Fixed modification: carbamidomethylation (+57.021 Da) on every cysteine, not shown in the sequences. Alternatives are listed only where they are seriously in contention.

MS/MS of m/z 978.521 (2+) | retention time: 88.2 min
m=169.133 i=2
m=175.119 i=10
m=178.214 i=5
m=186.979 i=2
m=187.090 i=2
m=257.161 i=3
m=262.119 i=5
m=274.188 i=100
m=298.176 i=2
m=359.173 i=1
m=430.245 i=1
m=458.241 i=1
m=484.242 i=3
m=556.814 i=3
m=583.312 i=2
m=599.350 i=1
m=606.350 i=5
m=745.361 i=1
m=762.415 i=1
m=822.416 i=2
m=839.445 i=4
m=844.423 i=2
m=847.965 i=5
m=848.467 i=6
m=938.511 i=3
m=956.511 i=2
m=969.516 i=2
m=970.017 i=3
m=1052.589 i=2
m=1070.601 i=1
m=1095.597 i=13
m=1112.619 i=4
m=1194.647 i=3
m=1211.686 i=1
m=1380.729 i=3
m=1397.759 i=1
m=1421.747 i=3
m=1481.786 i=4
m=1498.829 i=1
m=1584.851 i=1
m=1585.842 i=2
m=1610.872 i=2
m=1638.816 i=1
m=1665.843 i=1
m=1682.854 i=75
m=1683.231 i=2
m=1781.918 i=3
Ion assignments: y1 (175.119), y2-NH3 (257.161), b2 (262.119), y2 (274.188), internal PVT (298.176), b3 (359.173), a4 (430.245), b4 (458.241), internal PVTGE (484.242), y9^2+ (556.814), internal PVTGEV (583.312), y5 (599.350), y10^2+ (606.350), b7 (745.361), y6 (762.415), y15-NH3^2+ (839.445), b8 (844.423), y15^2+ (847.965), y15^2+ isotope (848.467), precursor-H2O^2+ (969.516), precursor-NH3^2+ (970.017), y9-NH3 (1095.597), y9 (1112.619), b11 (1194.647), y10 (1211.686), y12-NH3 (1380.729), y12 (1397.759), y13-NH3 (1481.786), b15-NH3 (1665.843), b15 (1682.854), b16 (1781.918)
Proposed peptide: FNPVTGEVPPRYPLDVR (0.99)
Formula: C90H138N24O25 | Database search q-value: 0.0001

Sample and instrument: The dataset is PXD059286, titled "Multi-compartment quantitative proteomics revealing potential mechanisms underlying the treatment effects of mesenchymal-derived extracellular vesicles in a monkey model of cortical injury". The specimen is from Macaca mulatta. Conditions of this sample: material: depleted plasma; health: cortical injury of primary motor cortex; time: 14 days after injury (before second infusion). Peptides were produced with trypsin as the protease. Spectra were acquired by HCD fragmentation; the instrument was Orbitrap Fusion Lumos.